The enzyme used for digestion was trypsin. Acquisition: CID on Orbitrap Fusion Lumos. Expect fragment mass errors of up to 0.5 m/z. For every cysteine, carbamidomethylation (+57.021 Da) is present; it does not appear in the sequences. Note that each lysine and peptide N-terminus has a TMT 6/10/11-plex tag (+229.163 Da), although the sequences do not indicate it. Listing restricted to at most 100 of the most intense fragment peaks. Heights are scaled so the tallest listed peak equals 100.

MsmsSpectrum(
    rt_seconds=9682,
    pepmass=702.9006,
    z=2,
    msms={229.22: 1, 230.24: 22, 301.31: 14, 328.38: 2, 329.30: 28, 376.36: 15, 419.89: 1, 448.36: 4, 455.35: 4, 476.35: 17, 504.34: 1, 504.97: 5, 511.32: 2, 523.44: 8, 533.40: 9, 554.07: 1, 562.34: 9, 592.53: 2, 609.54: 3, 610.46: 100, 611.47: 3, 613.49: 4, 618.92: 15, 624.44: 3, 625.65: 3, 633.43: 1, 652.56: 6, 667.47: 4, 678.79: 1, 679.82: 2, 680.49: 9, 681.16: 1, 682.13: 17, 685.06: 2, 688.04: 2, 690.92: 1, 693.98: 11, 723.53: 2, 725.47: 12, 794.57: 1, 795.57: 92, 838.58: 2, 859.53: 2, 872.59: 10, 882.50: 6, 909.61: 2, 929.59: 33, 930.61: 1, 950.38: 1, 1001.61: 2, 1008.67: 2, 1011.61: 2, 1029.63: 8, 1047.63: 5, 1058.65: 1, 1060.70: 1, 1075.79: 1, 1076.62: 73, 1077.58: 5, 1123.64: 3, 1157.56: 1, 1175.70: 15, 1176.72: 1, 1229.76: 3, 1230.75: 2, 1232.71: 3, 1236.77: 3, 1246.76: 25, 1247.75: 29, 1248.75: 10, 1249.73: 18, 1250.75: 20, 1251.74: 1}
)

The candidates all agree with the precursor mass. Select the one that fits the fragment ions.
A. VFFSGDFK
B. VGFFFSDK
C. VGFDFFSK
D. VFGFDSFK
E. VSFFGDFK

Choice D (VFGFDSFK).

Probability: 0.99
Ions assigned:
610.46	y3
795.57	b5
1076.62	y7
929.59	y6
329.30	b1
476.35	b2
376.36	y1
301.31	a1
725.47	y4
693.98	p-H2O(2+)
872.59	y5
533.40	b3
680.49	b4
523.44	y2
1029.63	b7
882.50	b6
652.56	a4
1077.58	y7 iso1
448.36	a2
611.47	y3 iso1
1001.61	a7
592.53	y3-H2O
1011.61	b7-H2O
930.61	y6 iso1